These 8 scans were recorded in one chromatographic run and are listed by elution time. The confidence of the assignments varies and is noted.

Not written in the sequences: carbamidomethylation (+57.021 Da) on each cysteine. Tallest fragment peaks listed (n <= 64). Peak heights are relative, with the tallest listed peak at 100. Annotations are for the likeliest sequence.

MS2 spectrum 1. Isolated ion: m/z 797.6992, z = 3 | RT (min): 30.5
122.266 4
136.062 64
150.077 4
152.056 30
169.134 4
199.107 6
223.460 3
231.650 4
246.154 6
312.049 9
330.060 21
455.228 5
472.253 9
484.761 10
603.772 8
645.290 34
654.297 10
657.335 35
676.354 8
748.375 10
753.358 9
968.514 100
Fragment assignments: 246.154 (y(2) +AR) | 472.253 (y(4) +PE) | 657.335 (y(6) +GQ) | 968.514 (y(9) +PTL) | 484.761 (y(9)^2) | 676.354 (y(13)^2) | 455.228 (y(4)-17) | 199.107 (internal TP)
Putative IDs:
1. SS[+79.9663]PVNNHHSPGQTPTLGQPEAR - doubtful
2. SSPVNNHHS[+79.9663]PGQTPTLGQPEAR - doubtful
3. S[+79.9663]SPVNNHHSPGQTPTLGQPEAR - doubtful

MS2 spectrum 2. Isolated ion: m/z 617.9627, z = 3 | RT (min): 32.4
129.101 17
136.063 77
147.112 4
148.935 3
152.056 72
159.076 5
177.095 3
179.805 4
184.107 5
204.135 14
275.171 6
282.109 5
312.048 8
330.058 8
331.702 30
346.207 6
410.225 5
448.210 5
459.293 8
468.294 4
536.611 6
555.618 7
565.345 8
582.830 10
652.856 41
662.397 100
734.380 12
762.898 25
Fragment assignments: 147.112 (y(1) +K) | 204.135 (y(2) +G) | 275.171 (y(3) +A) | 346.207 (y(4) +A) | 459.293 (y(5) +L) | 582.830 (y(11)^2) | 129.101 (y(1)-18) | 652.856 (y(13)-98^2) | 734.380 (y(14)-98^2) | 762.898 (y(15)-98^2)
Putative IDs:
1. AGTGYAS[+79.9663]PDRTHVLAAGK - fairly confident
Bonds covered: 6 of 17; Order not shown by the fragments: A1-S7, P8-V13

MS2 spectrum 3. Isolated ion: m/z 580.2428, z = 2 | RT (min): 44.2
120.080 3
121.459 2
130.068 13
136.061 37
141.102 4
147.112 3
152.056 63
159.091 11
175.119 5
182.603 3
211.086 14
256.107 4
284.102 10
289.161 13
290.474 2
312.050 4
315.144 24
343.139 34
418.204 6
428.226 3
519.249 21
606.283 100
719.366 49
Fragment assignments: 175.119 (y(1) +R) | 289.161 (y(3) +GG) | 418.204 (y(4) +E) | 519.249 (y(5) +T) | 606.283 (y(6) +S) | 719.366 (y(7) +L) | 343.139 (b(3)-98) | 159.091 (Imm-W)
Putative IDs:
1. SS[+79.9663]WLSTEGGR - tentative
2. S[+79.9663]SWLSTEGGR - doubtful

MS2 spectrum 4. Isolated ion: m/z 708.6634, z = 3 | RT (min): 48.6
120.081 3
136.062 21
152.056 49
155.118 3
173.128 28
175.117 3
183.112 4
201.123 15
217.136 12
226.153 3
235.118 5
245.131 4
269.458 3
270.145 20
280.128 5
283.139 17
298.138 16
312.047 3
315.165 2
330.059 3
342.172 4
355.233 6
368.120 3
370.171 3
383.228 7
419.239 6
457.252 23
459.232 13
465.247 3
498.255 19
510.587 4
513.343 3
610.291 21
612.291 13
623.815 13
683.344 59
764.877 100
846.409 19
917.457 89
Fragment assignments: 175.117 (y(1) +R) | 457.252 (y(4) +GPQ) | 683.344 (y(6) +PE) | 342.172 (y(6)^2) | 917.457 (y(8) +PH) | 459.232 (y(8)^2) | 623.815 (y(11)^2 +SLE) | 764.877 (y(14)^2 +PGQ) | 201.123 (b(2) +SL) | 368.120 (b(3) +S[+79.9663]) | 183.112 (b(2)-18) | 270.145 (b(3)-98) | 383.228 (b(4)-98) | 498.255 (b(5)-98) | 173.128 (a(2)) | 235.118 (internal PH) | 283.139 (internal PGQ) | 370.171 (internal PGQS)
Putative IDs:
1. SLS[+79.9663]LDPGQSLEPHPEGPQR - fairly confident
2. S[+79.9663]LSLDPGQSLEPHPEGPQR - doubtful
Bonds covered: 8 of 18; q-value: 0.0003; Order not shown by the fragments: S1-L2, L4-D5, P6-Q8, S9-E11, P12-H13, P14-E15, G16-Q18

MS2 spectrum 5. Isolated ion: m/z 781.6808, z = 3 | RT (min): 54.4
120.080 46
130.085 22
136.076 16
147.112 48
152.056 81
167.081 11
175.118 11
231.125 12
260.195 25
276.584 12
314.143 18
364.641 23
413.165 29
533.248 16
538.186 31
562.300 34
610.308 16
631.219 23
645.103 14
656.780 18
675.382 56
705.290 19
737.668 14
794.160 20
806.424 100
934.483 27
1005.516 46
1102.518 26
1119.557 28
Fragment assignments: 147.112 (y(1) +K) | 260.195 (y(2) +I) | 562.300 (y(5) +NGM) | 675.382 (y(6) +L) | 806.424 (y(7) +M) | 934.483 (y(8) +Q) | 1005.516 (y(9) +A) | 1119.557 (y(10) +N) | 130.085 (y(1)-17) | 631.219 (b(5)-98) | 364.641 (b(6)-98^2) | 413.165 (b(7)-98^2) | 314.143 (internal NAQ)
Putative IDs:
1. KHS[+79.9663]ES[+79.9663]PPSTLNAQMLNGMIK - fairly confident
Bonds covered: 8 of 19; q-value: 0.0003; Order not shown by the fragments: K1-L10, N16-M18

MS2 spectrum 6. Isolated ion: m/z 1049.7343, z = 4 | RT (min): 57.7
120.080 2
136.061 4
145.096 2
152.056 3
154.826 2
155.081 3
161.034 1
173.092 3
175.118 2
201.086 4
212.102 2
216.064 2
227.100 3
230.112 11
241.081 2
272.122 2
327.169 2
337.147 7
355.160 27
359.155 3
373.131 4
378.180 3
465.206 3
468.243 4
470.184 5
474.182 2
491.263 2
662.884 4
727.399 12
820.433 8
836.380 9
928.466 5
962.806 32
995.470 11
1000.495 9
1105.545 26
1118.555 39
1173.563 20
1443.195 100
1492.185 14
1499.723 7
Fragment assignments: 175.118 (y(1) +R) | 662.884 (y(11)^2) | 727.399 (y(12)^2 +E) | 820.433 (y(14)^2 +GE) | 928.466 (y(16)^2 +SE) | 995.470 (y(26)^3) | 201.086 (b(2) +EA) | 272.122 (b(3) +A) | 1105.545 (y(20)-98^2) | 355.160 (b(4)-18) | 173.092 (a(2)) | 359.155 (internal TQE) | 373.131 (internal QED) | 468.243 (internal PEQL) | 470.184 (internal QEDP) | 474.182 (internal TQED)
Putative IDs:
1. EAATQEDPEQLPELEAHGVS[+79.9663]ESEGEERPVAEEEILLR - leaning
2. EAAT[+79.9663]QEDPEQLPELEAHGVSESEGEERPVAEEEILLR - doubtful

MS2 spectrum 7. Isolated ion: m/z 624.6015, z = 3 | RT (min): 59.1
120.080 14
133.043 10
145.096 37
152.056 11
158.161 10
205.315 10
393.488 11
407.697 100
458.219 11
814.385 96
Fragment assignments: 814.385 (y(6)) | 407.697 (y(6)^2) | 458.219 (y(7)^2 +T) | 145.096 (a(2)) | 120.080 (Imm-F) | 133.043 (Imm-C(cam))
Putative IDs:
1. TACTNFMMTPY[+79.9663]VVTR - tentative

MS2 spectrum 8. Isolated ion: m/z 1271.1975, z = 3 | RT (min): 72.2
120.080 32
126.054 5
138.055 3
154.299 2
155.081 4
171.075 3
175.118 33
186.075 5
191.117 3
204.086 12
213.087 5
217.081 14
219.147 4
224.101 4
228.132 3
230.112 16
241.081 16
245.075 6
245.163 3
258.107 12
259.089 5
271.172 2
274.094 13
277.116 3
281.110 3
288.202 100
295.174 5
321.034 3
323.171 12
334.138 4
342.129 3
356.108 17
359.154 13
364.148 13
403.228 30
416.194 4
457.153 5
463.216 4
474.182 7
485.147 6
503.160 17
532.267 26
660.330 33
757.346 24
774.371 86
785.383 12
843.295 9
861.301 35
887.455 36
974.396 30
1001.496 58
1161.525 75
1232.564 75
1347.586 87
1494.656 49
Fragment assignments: 175.118 (y(1) +R) | 288.202 (y(2) +L) | 403.228 (y(3) +D) | 532.267 (y(4) +E) | 660.330 (y(5) +Q) | 774.371 (y(6) +N) | 887.455 (y(7) +L) | 1001.496 (y(8) +N) | 1161.525 (y(9) +C) | 1232.564 (y(10) +A) | 1347.586 (y(11) +D) | 1494.656 (y(12) +F) | 230.112 (b(2) +TQ) | 359.154 (b(3) +E) | 474.182 (b(4) +D) | 861.301 (b(7) +EEE) | 974.396 (b(8) +I) | 271.172 (y(2)-17) | 757.346 (y(6)-17) | 213.087 (b(2)-17) | 342.129 (b(3)-17) | 457.153 (b(4)-17) | 843.295 (b(7)-18) | 155.081 (internal PG) | 217.081 (internal SE) | 228.132 (internal NL) | 245.075 (internal ED) | 258.107 (internal QE) | 277.116 (internal EF) | 334.138 (internal DAF) | 364.148 (internal SEF) | 463.216 (internal VSEF) | 503.160 (internal EDEE) | 120.080 (Imm-F)
Putative IDs:
1. TQEDEEEISTSPGVSEFVS[+79.9663]DAFDACNLNQEDLR - tentative
2. TQEDEEEISTS[+79.9663]PGVSEFVSDAFDACNLNQEDLR - doubtful
3. TQEDEEEIST[+79.9663]SPGVSEFVSDAFDACNLNQEDLR - doubtful
4. TQEDEEEISTSPGVS[+79.9663]EFVSDAFDACNLNQEDLR - doubtful

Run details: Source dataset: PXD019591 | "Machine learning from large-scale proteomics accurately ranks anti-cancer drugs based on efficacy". Organism(s): Homo sapiens. Recorded for this sample: material: cancer cell line. Proteolysis: trypsin. The measurements were made on Q Exactive Plus.